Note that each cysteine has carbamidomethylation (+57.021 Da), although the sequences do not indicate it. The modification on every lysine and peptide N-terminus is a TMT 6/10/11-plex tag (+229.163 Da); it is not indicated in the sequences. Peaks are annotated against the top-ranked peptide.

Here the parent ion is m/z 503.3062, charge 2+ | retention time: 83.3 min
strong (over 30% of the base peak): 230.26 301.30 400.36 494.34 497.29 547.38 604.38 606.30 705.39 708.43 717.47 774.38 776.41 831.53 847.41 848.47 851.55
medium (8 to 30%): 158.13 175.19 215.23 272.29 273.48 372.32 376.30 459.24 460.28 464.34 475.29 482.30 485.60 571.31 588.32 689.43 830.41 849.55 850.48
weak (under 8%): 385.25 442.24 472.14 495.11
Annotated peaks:
175.19,y1
459.24,y5
230.26,y5++
606.30,y6
705.39,y7
301.30,b1
400.36,b2
547.38,b3
604.38,b4
717.47,b5
774.38,b6
831.53,b7
158.13,y1-NH3
385.25,y4-NH3
442.24,y5-NH3
588.32,y6-H2O
372.32,a2
689.43,a5
494.34,prec-H2O++
Peptide: AVFGLGGR
Assignment confidence: confident
Chemical formula: C43[13C]4H77N12[15N]O11
Error: +0.8 ppm
Intensity explained: 58%
Bonds covered: 7 of 7
Protein: Derlin (PAPYR_5556, A0ABQ8UH69)
Order not fixed by the main ion series: none

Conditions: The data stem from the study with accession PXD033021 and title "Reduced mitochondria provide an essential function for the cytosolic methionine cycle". Source organism: Paratrimastix pyriformis. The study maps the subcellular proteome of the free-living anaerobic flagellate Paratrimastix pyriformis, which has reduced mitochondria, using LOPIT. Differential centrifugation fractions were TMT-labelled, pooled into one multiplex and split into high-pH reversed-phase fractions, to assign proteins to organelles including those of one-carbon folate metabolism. Experimental condition: material: cells; tmt channels: differential centrifugation subcellular fractions (LOPIT). Peptides were generated by digestion with trypsin. For these measurements the instrument was Orbitrap Fusion and fragmentation was done by CID. Fragments were measured at unit resolution, so match them within 0.5 m/z.